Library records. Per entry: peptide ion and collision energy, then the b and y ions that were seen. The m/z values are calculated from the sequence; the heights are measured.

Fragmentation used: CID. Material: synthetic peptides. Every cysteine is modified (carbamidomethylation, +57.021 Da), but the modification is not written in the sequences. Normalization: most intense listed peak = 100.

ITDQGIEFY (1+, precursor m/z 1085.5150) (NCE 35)
329.150,1[y2] 330.166,1[b3] 458.192,4[y3]
458.225,4[b4] 515.246,10[b5] 571.276,1[y4]
628.298,28[y5] 628.330,28[b6] 756.356,12[y6]
757.373,42[b7] 871.383,9[y7] 904.441,100[b8]
972.431,1[y8]

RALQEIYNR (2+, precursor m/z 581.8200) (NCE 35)
175.119,13[y1] 228.146,2[b2] 235.148,1[b4++]
283.158,1[y4++] 289.162,4[y2] 299.669,1[b5++]
341.230,6[b3] 347.680,1[y5++] 356.211,1[b6++]
452.225,22[y3] 468.251,1[y7++] 469.288,16[b4]
494.764,1[b8++] 503.769,1[y8++] 565.309,100[y4]
598.331,76[b5] 694.352,26[y5] 711.415,56[b6]
822.410,11[y6] 874.478,33[b7] 935.495,24[y7]
988.521,41[b8] 1006.532,42[y8]

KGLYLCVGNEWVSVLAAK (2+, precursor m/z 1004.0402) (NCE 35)
289.187,3[y3] 299.208,1[b3] 402.271,19[y4]
462.271,14[b4] 501.340,9[y5] 503.263,3[b9++]
567.784,3[b10++] 575.355,32[b5] 587.317,2[y11++]
588.372,29[y6] 660.824,2[b11++] 687.440,17[y7]
710.358,16[b12++] 735.386,26[b6] 753.874,13[b13++]
773.408,7[y14++] 803.408,6[b14++] 834.454,53[b7]
859.950,10[b15++] 873.519,35[y8] 891.476,15[b8]
895.469,15[b16++] 911.482,7[y16++] 930.987,16[b17++]
1005.519,1[b9] 1116.605,16[y10] 1134.561,31[b10]
1173.626,100[y11] 1272.695,47[y12] 1320.641,15[b11]
1419.709,42[b12] 1432.725,71[y13] 1506.741,13[b13]
1545.809,41[y14] 1605.809,27[b14] 1708.873,11[y15]
1718.893,20[b15] 1789.931,21[b16] 1821.957,2[y16]
1860.968,8[b17] 1878.978,7[y17]

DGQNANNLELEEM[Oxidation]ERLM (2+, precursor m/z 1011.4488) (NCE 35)
301.114,1[b3] 415.157,4[b4] 419.243,12[y3]
486.194,8[b5] 548.286,13[y4] 598.270,1[y9++]
600.237,2[b6] 695.321,25[y5] 714.280,6[b7]
804.374,11[y13++] 824.364,60[y6] 827.364,24[b8]
861.395,26[y14++] 880.381,35[b15++] 925.425,12[y15++]
936.923,73[b16++] 953.407,100[y7] 953.935,100[y16++]
956.407,18[b9] 1066.491,60[y8] 1069.491,19[b10]
1195.533,54[y9] 1198.533,19[b11] 1308.617,21[y10]
1327.576,9[b12] 1422.660,16[y11] 1474.611,5[b13]
1536.703,23[y12] 1603.654,5[b14] 1607.740,9[y13]
1721.783,3[y14] 1759.755,1[b15]

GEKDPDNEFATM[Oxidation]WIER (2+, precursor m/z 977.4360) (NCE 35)
304.162,3[y2] 315.166,4[b3] 417.246,4[y3]
430.193,48[b4] 443.183,1[b8++] 527.246,2[b5]
535.260,1[y8++] 552.236,1[b10++] 599.782,1[y9++]
603.325,15[y4] 642.273,24[b6] 676.277,1[b12++]
714.317,1[y11++] 750.360,10[y5] 756.316,4[b7]
762.843,7[y12++] 769.317,2[b13++] 820.357,3[y13++]
825.859,1[b14++] 851.408,24[y6] 884.404,61[y14++]
885.358,20[b8] 890.380,2[b15++] 922.445,30[y7]
948.925,7[y15++] 1032.427,10[b9] 1069.514,36[y8]
1103.464,10[b10] 1198.556,14[y9] 1204.512,5[b11]
1312.599,41[y10] 1351.547,6[b12] 1427.626,4[y11]
1524.679,100[y12] 1537.626,2[b13] 1639.706,23[y13]
1650.710,3[b14] 1767.801,1[y14] 1779.753,6[b15]

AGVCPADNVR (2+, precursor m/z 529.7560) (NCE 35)
175.119,2[y1] 228.134,6[b3] 274.187,1[y2]
336.177,1[y6++] 388.165,32[b4] 388.230,32[y3]
416.193,71[y7++] 465.727,12[y8++] 485.218,1[b5]
494.237,3[y9++] 503.257,3[y4] 556.255,2[b6]
574.294,3[y5] 671.282,100[b7] 671.347,100[y6]
785.325,1[b8] 831.378,24[y7] 884.393,2[b9]
930.446,1[y8] 987.468,1[y9]

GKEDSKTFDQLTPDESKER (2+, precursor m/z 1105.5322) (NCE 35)
315.166,1[b3] 430.193,6[b4] 432.257,2[y3]
504.735,1[b9++] 517.225,3[b5] 519.289,15[y4]
537.775,1[y9++] 601.804,1[y10++] 625.307,1[b11++]
645.320,15[b6] 648.331,51[y5] 659.318,1[y11++]
724.357,1[b13++] 732.852,1[y12++] 746.368,5[b7]
763.358,5[y6] 783.376,2[y13++] 846.392,1[b15++]
847.423,2[y14++] 860.411,100[y7] 890.939,48[y15++]
893.436,9[b8] 948.453,17[y16++] 953.955,1[b17++]
961.458,49[y8] 1008.463,78[b9] 1012.974,11[y17++]
1018.476,2[b18++] 1074.543,27[y9] 1077.021,1[y18++]
1136.522,8[b10] 1202.601,75[y10] 1249.606,27[b11]
1317.628,23[y11] 1350.654,49[b12] 1447.706,2[b13]
1464.697,24[y12] 1562.733,24[b14] 1565.744,30[y13]
1691.776,9[b15] 1693.839,5[y14] 1778.808,1[b16]
1780.871,11[y15] 1895.898,2[y16] 1906.903,2[b17]

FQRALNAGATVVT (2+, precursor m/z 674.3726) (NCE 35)
219.134,5[y2] 276.134,4[b2] 318.202,2[y3]
365.703,1[b6++] 401.222,3[b7++] 419.250,7[y4]
432.235,5[b3] 465.251,2[b9++] 490.287,2[y5]
503.272,5[b4] 515.775,18[b10++] 565.309,88[b11++]
600.838,17[y12++] 614.844,100[b12++] 616.357,16[b5]
618.346,5[y7] 730.399,9[b6] 732.389,5[y8]
801.437,21[b7] 845.473,3[y9] 858.458,4[b8]
916.510,3[y10] 929.495,13[b9] 1030.543,13[b10]
1072.611,3[y11] 1129.611,29[b11] 1228.680,1[b12]

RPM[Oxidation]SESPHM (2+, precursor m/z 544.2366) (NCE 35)
236.105,1[y4++] 254.161,3[b2] 287.117,14[y2]
309.139,1[b5++] 344.142,1[y6++] 352.655,2[b6++]
384.170,13[y3] 401.182,6[b7++] 401.197,6[b3]
417.660,1[y7++] 466.186,1[y8++] 469.711,100[b8++]
471.202,8[y4] 488.229,3[b4] 600.245,1[y5]
617.271,15[b5] 687.277,4[y6] 704.303,34[b6]
801.356,7[b7] 834.312,1[y7] 931.365,1[y8]
938.415,2[b8]

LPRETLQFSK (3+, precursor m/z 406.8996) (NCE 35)
147.113,2[y1] 184.126,1[b3++] 191.110,1[y3++]
211.144,1[b2] 234.145,3[y2] 248.648,1[b4++]
255.140,4[y4++] 299.171,4[b5++] 311.682,2[y5++]
355.713,10[b6++] 362.205,1[y6++] 367.245,1[b3]
381.213,20[y3] 419.743,6[b7++] 426.727,1[y7++]
493.277,4[b8++] 496.288,3[b4] 504.777,10[y8++]
509.272,33[y4] 536.793,6[b9++] 553.304,100[y9++]
597.336,14[b5] 622.356,3[y5] 710.420,5[b6]
723.404,1[y6] 838.478,1[b7] 852.446,1[y7]

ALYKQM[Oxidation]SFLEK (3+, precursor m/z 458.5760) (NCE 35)
147.113,1[y1] 185.128,6[b2] 195.123,1[y3++]
276.155,1[y2] 312.174,1[y5++] 348.192,1[b3]
376.194,1[b6++] 385.691,1[y6++] 389.239,1[y3]
419.710,1[b7++] 449.721,6[y7++] 476.287,1[b4]
493.244,1[b8++] 513.768,2[y8++] 536.308,1[y4]
549.786,1[b9++] 595.300,100[y9++] 604.345,1[b5]
614.308,1[b10++] 623.340,3[y5] 651.842,3[y10++]
751.381,1[b6] 770.375,1[y6] 838.413,1[b7]
898.434,1[y7] 985.481,1[b8] 1189.592,1[y9]

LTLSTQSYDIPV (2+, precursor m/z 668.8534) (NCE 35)
215.139,57[y2] 328.223,6[y3] 415.255,1[b4]
443.250,2[y4] 516.303,2[b5] 606.313,11[y5]
644.361,10[b6] 693.345,5[y6] 731.393,3[b7]
821.404,3[y7] 894.457,5[b8] 922.452,2[y8]
1009.484,8[y9] 1122.568,100[y10] 1219.620,2[b11]

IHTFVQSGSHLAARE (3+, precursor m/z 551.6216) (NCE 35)
188.103,1[y3++] 250.137,1[b4++] 251.150,47[b2]
280.164,1[y5++] 304.162,2[y2] 348.693,9[y6++]
352.198,5[b3] 363.700,1[b6++] 375.199,6[y3]
392.209,2[y7++] 407.216,1[b7++] 420.720,3[y8++]
435.727,1[b8++] 446.236,21[y4] 464.236,7[y9++]
479.243,1[b9++] 499.266,2[b4] 528.265,7[y10++]
559.320,15[y5] 577.799,11[y11++] 598.335,2[b5]
604.315,3[b11++] 639.833,1[b12++] 651.333,36[y12++]
675.352,2[b13++] 696.379,5[y6] 701.857,100[y13++]
726.393,2[b6] 753.402,7[b14++] 770.387,4[y14++]
783.411,2[y7] 813.425,1[b7] 840.432,4[y8]
870.447,1[b8] 927.464,6[y9] 957.479,3[b9]
1055.523,4[y10] 1154.591,1[y11] 1301.660,1[y12]